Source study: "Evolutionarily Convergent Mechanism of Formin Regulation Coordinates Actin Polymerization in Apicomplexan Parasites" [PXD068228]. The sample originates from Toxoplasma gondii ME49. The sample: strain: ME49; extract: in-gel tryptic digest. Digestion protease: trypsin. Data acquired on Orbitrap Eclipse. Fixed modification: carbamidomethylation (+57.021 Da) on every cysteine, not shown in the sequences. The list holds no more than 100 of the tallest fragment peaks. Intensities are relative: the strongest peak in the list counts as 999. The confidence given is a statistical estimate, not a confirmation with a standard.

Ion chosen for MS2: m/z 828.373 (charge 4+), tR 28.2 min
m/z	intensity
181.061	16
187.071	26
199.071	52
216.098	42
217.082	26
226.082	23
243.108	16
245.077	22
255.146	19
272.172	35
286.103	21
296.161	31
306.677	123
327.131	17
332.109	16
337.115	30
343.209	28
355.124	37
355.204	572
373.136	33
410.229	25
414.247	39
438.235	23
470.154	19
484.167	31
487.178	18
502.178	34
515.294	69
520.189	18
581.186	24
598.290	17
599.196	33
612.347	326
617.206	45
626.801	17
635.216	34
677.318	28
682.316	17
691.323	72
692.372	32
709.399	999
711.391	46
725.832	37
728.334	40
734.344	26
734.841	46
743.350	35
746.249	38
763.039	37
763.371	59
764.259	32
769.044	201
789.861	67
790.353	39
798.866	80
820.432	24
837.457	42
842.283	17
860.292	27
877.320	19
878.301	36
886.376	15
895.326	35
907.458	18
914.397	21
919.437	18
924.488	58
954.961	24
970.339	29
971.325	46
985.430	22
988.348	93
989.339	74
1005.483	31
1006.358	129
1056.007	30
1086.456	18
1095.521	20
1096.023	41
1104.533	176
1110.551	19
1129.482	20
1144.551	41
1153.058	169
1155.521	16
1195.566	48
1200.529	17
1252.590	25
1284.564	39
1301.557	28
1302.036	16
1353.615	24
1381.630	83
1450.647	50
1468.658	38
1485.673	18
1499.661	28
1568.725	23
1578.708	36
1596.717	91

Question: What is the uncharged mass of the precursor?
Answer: That works out to 3309.463 Da: (m/z − 1.00728) × 4.

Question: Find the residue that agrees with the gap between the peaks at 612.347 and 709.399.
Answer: With a residue mass of 97.053, proline (P) matches the gap of 97.052.

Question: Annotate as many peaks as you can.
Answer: 272.172 (y2 +PR), 343.209 (y3 +A), 414.247 (y4 +A), 515.294 (y5 +T), 612.347 (y6 +P), 306.677 (y6^2), 709.399 (y7 +P), 355.204 (y7^2), 837.457 (y8 +Q), 924.488 (y9 +S), 1110.551 (y11 +GE), 919.437 (y18^2), 954.961 (y19^2 +A), 1005.483 (y20^2 +T), 1056.007 (y21^2 +T), 1104.533 (y22^2 +P), 1153.058 (y23^2 +P), 769.044 (y23^3), 217.082 (b2 +ES), 520.189 (b5 +SSE), 635.216 (b6 +D), 764.259 (b7 +E), 878.301 (b8 +N), 1006.358 (b9 +Q), 1129.482 (b22^2), 255.146 (y2-17), 692.372 (y7-17), 820.432 (y8-17), 410.229 (y8-18^2), 907.458 (y9-17), 1095.521 (y22-18^2), 1096.023 (y22-17^2), 1144.551 (y23-17^2), 199.071 (b2-18), 286.103 (b3-18), 373.136 (b4-18), 502.178 (b5-18), 617.206 (b6-18), 746.249 (b7-18), 860.292 (b8-18), 988.348 (b9-18), 989.339 (b9-17), 187.071 (internal-GE), 216.098 (internal-SQ), 243.108 (internal-NQ), 245.077 (internal-ED), 296.161 (internal-PPT), 332.109 (internal-SED), 438.235 (internal-PPTAA), 487.178 (internal-DENQ)

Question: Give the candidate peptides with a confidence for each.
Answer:
1. ESSSEDENQPPTTASRPSNGEGESQPPTAAPR (99%)

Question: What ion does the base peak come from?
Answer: That's y7 at m/z 709.399, in other words the last 7 residues (PPTAAPR), charge 1+.

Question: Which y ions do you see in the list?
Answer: y2, y3, y4, y5, y6, y7, y8, y9, y11, y18, y19, y20, y21, y22 and y23.